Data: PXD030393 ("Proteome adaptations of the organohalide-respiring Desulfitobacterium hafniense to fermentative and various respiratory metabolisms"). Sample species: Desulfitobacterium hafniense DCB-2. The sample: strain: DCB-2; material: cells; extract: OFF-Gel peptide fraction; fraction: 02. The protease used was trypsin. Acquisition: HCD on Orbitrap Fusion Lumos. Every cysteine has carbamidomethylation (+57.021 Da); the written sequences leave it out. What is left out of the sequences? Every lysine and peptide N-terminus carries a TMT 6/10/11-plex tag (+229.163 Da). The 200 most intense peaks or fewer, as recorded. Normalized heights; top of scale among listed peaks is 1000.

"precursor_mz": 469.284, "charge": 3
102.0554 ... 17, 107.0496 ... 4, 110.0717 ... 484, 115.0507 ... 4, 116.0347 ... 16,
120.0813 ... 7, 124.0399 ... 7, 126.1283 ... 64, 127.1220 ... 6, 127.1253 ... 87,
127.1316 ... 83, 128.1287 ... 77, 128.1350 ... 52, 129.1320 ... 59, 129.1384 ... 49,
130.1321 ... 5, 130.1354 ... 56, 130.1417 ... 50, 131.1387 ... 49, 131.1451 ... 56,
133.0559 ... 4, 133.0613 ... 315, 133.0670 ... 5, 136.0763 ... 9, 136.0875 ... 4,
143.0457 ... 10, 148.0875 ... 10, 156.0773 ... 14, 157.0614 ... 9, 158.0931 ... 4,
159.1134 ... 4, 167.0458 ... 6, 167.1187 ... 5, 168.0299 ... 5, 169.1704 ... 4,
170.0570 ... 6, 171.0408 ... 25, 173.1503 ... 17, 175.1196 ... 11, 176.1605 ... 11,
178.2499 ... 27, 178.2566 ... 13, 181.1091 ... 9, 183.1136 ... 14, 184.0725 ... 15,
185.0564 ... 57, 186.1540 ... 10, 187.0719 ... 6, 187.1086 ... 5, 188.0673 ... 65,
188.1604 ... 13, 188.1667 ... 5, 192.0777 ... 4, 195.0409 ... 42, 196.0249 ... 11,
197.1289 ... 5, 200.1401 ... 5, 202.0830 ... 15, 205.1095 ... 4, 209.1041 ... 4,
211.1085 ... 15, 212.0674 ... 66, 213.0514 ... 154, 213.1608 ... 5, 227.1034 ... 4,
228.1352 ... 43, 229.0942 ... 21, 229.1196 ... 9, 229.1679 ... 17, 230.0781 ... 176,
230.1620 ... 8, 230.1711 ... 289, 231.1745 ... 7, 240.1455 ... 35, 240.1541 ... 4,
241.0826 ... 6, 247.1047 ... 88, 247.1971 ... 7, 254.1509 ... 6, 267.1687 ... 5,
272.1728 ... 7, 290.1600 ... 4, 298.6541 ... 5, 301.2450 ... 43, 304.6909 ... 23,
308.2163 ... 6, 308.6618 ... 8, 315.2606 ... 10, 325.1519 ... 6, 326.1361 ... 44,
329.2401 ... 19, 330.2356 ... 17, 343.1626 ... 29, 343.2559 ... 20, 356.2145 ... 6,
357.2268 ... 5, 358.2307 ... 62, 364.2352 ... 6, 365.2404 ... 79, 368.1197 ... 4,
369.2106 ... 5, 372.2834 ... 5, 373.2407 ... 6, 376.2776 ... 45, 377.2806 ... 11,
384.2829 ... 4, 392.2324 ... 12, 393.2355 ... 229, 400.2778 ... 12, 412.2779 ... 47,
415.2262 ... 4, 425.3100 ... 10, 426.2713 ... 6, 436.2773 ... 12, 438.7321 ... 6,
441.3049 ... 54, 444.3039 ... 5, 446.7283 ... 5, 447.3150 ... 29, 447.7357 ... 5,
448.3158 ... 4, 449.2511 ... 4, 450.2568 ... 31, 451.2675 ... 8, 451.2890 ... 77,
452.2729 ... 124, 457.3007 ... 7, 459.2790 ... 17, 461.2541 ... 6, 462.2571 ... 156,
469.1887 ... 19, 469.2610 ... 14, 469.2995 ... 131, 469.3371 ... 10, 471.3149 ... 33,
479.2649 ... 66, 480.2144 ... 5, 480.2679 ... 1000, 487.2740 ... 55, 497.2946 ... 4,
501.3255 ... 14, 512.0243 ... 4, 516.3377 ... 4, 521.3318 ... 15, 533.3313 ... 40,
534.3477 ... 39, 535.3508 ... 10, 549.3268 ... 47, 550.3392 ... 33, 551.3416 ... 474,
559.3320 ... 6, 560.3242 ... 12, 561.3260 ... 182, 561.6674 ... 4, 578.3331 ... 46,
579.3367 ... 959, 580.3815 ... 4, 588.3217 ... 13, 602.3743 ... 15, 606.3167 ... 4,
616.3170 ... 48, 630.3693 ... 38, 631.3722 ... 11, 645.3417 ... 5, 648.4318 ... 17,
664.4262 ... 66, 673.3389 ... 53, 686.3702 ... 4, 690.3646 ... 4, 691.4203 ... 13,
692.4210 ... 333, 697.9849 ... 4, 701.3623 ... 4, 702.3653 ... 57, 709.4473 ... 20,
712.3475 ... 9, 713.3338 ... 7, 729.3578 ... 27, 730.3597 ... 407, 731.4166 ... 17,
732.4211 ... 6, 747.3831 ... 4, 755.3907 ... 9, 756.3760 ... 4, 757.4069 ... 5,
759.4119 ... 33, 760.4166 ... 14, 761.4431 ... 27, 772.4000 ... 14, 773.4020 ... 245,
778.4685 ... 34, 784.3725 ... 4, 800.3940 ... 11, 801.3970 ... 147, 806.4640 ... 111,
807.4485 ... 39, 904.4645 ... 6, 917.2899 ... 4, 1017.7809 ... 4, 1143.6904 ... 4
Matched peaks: 376.2776 -> y1, 447.3150 -> y2, 534.3477 -> y3, 343.2559 -> b1, 444.3039 -> b2, 501.3255 -> b3, 630.3693 -> b4, 759.4119 -> b5, 516.3377 -> y3-H2O, 315.2606 -> a1, 602.3743 -> a4, 731.4166 -> a5, 102.0554 -> imm. E, 230.1711 -> cleaved tag, 126.1283 -> reporter, 127.1220 -> reporter, 127.1253 -> reporter, 127.1316 -> reporter, 128.1287 -> reporter, 128.1350 -> reporter, 129.1320 -> reporter, 129.1384 -> reporter, 130.1321 -> reporter, 130.1354 -> reporter, 130.1417 -> reporter, 131.1387 -> reporter, 131.1451 -> reporter, 231.1745 -> cleaved tag isotope, 377.2806 -> y1 isotope, 448.3158 -> y2 isotope, 535.3508 -> y3 isotope, 631.3722 -> b4 isotope, 732.4211 -> a5 isotope, 760.4166 -> b5 isotope
Peptide call: ITGEELSAK
Match confidence: high
PTMs: only the fixed ones; Elemental formula: C56[13C]8H110N12[15N]2O20; Calculated monoisotopic mass: 1404.8230 Da; Intensity explained: 14%; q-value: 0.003; Protein match: Metal-dependent carboxypeptidase (Dhaf_2889, B8FXJ3); Species: Desulfitobacterium hafniense; Measured neutral mass: 1404.830 Da